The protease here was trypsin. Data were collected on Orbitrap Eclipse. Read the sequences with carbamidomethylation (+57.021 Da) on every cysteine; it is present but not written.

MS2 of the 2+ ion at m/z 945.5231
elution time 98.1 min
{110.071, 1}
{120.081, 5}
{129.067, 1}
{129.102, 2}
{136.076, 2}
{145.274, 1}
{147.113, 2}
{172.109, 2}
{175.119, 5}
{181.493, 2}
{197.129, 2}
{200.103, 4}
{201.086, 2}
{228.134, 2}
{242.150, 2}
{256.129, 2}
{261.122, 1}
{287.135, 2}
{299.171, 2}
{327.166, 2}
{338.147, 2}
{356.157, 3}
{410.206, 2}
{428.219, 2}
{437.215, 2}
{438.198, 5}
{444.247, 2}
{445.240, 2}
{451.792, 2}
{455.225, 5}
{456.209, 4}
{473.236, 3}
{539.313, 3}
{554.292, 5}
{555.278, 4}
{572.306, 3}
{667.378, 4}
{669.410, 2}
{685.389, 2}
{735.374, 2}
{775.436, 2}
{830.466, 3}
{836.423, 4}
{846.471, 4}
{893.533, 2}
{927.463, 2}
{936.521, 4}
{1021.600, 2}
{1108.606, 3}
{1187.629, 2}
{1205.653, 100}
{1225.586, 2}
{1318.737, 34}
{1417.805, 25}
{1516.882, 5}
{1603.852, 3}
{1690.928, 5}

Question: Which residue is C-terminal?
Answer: Arginine (R).

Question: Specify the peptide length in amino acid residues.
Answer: It contains 18 residues.

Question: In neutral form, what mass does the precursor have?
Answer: 1889.032 Da, found by subtracting 1.00728 from the m/z and multiplying the difference by 2.

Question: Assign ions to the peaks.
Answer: y11 (1205.653), y12 (1318.737), y13 (1417.805), b5-H2O (455.225), y16 (1690.928), b6-H2O (554.292), y14 (1516.882), y1 (175.119), y8 (846.471), b7-H2O (667.378), precursor-H2O^2+ (936.521), b6-NH3 (555.278), b5-NH3 (456.209), b2 (200.103), b5 (473.236), b4-H2O (356.157), y10 (1108.606), b6 (572.306), y7 (775.436), immonium Y (136.076), b3 (287.135), a5 (445.240), b7 (685.389), a2 (172.109), internal AE (201.086), internal PY (261.122)

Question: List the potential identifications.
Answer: QASSVVLPYVASVAETIR
Chance of being right: 0.99
Lower-ranked matches: -

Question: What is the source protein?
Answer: Bacterial alpha-2-macroglobulin MG10 domain-containing protein (TGME49_215910, A0A125YHY7), residues 2364 to 2381.

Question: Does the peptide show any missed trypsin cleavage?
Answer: It has none.

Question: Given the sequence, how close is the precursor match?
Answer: Computed m/z 945.5202, giving +3.1 ppm error.